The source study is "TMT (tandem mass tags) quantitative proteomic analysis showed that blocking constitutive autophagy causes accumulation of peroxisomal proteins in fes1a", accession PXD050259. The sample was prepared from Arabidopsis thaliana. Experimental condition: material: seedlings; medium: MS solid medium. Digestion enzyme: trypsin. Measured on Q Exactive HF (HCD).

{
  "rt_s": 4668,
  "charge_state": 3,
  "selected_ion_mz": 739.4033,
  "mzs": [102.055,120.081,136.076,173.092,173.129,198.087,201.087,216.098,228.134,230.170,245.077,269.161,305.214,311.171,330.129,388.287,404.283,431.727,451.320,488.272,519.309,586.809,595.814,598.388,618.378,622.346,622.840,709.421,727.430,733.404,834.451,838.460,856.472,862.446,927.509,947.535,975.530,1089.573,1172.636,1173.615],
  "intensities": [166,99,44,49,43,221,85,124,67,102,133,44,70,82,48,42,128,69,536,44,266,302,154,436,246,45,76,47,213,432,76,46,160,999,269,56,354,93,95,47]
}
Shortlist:
1. [TMTpro]-VDVDELNTVAEEFK[TMTpro] - 0.99
Modifications: a TMTpro tag on the N-terminus and a TMTpro tag on K14 | Intensity explained: 82% | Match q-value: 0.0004 | From protein: Thioredoxin H3 (TRX3, Q42403) | Taxon: Arabidopsis thaliana
Fragment matches: y1 at 451.32 | y2 at 598.39 | y3 at 727.43 | y4 at 856.47 | y5 at 927.51 | b1 at 404.28 | b2 at 519.31 | b3 at 618.38 | b4 at 733.40 | b5 at 862.45 | b6 at 975.53 | b7 at 1089.57 | y3-H2O at 709.42 | y4-H2O at 838.46 | a5 at 834.45 | a6 at 947.54 | internal AE-CO at 173.09 | internal NT-H2O at 198.09 | internal AE at 201.09 | internal NT at 216.10 | internal LN at 228.13 | internal DE at 245.08 | internal DVD at 330.13 | Imm-E at 102.06 | Imm-F at 120.08 | tag ion at 305.21